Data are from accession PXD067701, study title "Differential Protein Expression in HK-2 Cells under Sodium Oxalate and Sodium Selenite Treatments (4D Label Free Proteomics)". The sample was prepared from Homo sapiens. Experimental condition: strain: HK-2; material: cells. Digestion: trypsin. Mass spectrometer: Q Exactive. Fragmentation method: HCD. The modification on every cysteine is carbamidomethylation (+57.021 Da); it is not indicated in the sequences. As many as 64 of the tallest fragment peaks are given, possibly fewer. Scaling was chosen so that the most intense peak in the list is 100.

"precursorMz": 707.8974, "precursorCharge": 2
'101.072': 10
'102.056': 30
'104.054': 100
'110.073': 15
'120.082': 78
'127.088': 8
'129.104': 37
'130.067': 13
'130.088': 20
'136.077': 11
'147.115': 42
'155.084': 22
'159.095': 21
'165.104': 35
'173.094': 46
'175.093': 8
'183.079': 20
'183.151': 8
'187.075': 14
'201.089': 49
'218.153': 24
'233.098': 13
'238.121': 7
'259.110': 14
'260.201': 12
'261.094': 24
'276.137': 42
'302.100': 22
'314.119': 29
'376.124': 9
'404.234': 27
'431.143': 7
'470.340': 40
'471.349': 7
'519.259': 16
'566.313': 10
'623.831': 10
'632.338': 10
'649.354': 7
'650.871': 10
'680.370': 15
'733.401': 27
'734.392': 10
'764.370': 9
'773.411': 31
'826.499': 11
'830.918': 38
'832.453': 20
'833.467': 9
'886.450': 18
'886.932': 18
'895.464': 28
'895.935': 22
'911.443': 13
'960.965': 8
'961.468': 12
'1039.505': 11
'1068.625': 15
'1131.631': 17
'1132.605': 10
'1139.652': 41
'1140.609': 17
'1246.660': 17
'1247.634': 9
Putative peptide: FQANQENLPILK
P(correct): 0.99
Mods: none
Intensity explained: 29%
Bonds covered: 6 of 11
From protein: Sodium/potassium-transporting ATPase subunit alpha-1 (ATP1A1, P05023)
Protein positions: 433-444
Measured neutral mass: 1413.780 Da
Order not fixed by the main ion series: F1-Q2, N4-Q5, E6-L8, P9-I10
Peak annotations: 147.115 y1 | 260.201 y2 | 470.340 y4 | 826.499 y7 | 1068.625 y9 | 1139.652 y10 | 276.137 b2 | 129.104 y1-H2O | 130.088 y1-NH3 | 259.110 b2-NH3 | 101.072 imm. Q | 102.056 imm. E | 120.082 imm. F